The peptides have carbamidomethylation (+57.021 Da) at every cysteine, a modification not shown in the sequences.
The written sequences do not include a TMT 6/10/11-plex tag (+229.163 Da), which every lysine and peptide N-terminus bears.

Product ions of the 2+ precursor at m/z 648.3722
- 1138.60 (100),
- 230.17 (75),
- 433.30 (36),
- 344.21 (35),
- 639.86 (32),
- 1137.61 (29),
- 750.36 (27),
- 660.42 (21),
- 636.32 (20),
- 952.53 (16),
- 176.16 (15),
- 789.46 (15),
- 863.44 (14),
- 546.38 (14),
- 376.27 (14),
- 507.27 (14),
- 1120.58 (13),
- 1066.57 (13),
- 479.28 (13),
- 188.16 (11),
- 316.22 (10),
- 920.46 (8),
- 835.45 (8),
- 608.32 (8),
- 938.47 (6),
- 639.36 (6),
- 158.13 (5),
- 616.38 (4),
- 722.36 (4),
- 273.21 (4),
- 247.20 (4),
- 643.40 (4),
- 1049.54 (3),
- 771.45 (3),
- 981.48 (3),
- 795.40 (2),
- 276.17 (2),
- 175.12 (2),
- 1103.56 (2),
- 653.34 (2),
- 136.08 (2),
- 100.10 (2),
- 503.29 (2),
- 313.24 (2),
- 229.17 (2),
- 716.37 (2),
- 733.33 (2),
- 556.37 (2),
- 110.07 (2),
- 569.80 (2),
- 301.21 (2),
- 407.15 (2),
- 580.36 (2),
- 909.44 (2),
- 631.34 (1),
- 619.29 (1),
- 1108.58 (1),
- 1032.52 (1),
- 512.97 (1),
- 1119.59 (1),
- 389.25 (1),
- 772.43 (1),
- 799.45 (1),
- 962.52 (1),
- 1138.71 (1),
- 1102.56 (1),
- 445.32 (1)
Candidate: NYENLGK - 0.99
Mods: only the fixed ones | Elemental formula: C52[13C]8H96N12[15N]2O17 | Theoretical neutral mass: 1294.7287 Da | Bond coverage: 6 of 6 | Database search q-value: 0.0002 | Protein match: Endothelin-converting enzyme 1 (NEMVEDRAFT_v1g135094, A7SWD5) | Order taken from the database: none
Peak annotations: [(376.27, "y1 +K"), (433.30, "y2 +G"), (546.38, "y3 +L"), (660.42, "y4 +N"), (789.46, "y5 +E"), (952.53, "y6 +Y"), (344.21, "b1 +N"), (507.27, "b2 +Y"), (636.32, "b3 +E"), (750.36, "b4 +N"), (863.44, "b5 +L"), (920.46, "b6 +G"), (643.40, "y4-NH3"), (771.45, "y5-H2O"), (772.43, "y5-NH3"), (619.29, "b3-NH3"), (733.33, "b4-NH3"), (316.22, "a1"), (479.28, "a2"), (608.32, "a3"), (722.36, "a4"), (835.45, "a5"), (639.36, "precursor-H2O^2"), (639.86, "precursor-NH3^2"), (407.15, "internal-YEN"), (136.08, "Imm-Y"), (230.17, "tag ion")]

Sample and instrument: Sample: Nematostella vectensis. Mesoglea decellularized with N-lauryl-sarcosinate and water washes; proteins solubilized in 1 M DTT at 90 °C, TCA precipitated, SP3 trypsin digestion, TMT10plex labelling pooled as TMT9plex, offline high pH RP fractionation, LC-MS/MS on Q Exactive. Experimental condition: material: decellularized mesoglea (extracellular matrix). Protein cleavage by trypsin. Spectra from Q Exactive.